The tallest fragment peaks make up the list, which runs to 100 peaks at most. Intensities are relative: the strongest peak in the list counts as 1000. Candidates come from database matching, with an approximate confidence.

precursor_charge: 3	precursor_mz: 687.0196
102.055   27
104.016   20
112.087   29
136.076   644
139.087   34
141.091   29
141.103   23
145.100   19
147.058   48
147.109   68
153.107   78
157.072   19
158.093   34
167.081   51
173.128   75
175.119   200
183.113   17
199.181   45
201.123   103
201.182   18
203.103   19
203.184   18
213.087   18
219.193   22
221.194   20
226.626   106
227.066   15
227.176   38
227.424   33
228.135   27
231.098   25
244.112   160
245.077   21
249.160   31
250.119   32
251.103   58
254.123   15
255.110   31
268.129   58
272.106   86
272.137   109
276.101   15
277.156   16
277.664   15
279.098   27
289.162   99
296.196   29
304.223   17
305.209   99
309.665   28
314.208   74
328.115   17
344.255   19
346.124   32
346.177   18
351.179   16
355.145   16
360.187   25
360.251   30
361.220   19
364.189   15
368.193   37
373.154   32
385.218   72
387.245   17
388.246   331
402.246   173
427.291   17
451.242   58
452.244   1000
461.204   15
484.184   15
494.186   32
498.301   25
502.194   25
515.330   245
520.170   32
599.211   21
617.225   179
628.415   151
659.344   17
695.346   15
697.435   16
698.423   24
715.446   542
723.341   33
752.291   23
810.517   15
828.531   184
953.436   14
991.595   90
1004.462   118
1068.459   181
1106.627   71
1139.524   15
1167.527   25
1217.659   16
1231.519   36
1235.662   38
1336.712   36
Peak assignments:
102.055,E immonium
112.087,R-NH3 immonium
136.076,Y immonium
158.093,y1-NH3
173.128,int(LS-CO)
175.119,y1
183.113,int(LS-H2O)
199.181,int(LI-CO)
201.123,int(LS)
203.103,int(TE-CO)
213.087,int(TE-H2O)
227.066,int(ED-H2O)
227.176,int(LI)
228.135,int(LN)
231.098,int(TE)
244.112,int(PC[+71.0371]-CO)
245.077,int(ED)
249.160,int(YL-CO)
251.103,int(DY-CO)
272.106,int(PC[+71.0371])
272.137,y2-NH3
276.101,int(C[+71.0371]T)
277.156,int(YL)
279.098,int(DY)
289.162,y2
296.196,int(LSL-H2O)
314.208,int(LSL)
328.115,int(TED-H2O)
346.124,int(TED)
346.177,int(YLS-H2O)
355.145,int(PC[+71.0371]T-H2O)
364.189,int(YLS)
373.154,int(PC[+71.0371]T)
385.218,y3-NH3
402.246,y3
427.291,int(LSLI)
452.244,b1
498.301,y4-NH3
502.194,int(PC[+71.0371]TE)
515.330,y4
520.170,int(C[+71.0371]TED)
617.225,int(PC[+71.0371]TED)
628.415,y5
695.346,a3
697.435,y6-H2O
698.423,y6-NH3
715.446,y6
723.341,b3
810.517,y7-H2O
828.531,y7
953.436,b5
991.595,y8
1004.462,b6-CH4SO
1068.459,b6
1106.627,y9
1167.527,b7-CH4SO
1217.659,y10-H2O
1231.519,b7
1235.662,y10
1336.712,y11
Sequences that fit:
- [+304.2054]-M[+15.9949]PC[+71.0371]TEDYLSLILNR (prob. 0.75)
Precursor neutral mass: 2058.037 Da

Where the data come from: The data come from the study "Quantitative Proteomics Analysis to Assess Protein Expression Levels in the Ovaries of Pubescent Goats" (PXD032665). The sample was prepared from Capra hircus. Conditions of this sample: strain: Anhui white goat; material: ovary; itraq mix: prepubertal and pubertal ovaries. The proteins underwent trypsin digestion. Instrument = Q Exactive HF.